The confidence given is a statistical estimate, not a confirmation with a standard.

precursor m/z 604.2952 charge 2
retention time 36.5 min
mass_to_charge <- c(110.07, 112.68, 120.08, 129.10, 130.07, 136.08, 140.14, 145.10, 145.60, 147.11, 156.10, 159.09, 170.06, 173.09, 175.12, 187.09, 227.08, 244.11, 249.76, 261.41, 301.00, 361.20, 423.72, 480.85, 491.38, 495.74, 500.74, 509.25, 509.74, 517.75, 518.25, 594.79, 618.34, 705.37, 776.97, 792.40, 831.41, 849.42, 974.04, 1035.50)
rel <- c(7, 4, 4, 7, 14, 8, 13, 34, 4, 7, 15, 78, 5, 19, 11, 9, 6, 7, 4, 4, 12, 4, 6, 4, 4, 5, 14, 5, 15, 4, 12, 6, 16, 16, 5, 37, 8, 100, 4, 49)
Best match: TAWGSSGK[Lactyl]WR (confidence 0.90)
Modified residues: lactylation on K8 | Formula: C54H78N16O16 | Calculated monoisotopic mass: 1206.5782 Da | Error: -1.9 ppm | Bond coverage: 7 of 9
Marked peaks: 145.10 a2 | 159.09 immonium W | 173.09 b2 | 175.12 y1 | 244.11 int. WG | 361.20 y2 | 509.25 y8-H2O^2 | 509.74 y8-NH3^2 | 518.25 y8^2 | 618.34 y4 | 705.37 y5 | 792.40 y6 | 831.41 y7-H2O | 849.42 y7 | 1035.50 y8

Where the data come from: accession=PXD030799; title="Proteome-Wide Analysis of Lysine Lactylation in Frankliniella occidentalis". The sample originates from Frankliniella sp. BIOUG14947-G11. Proteolysis was carried out with trypsin. Instrument: Q Exactive HF; fragmentation: HCD.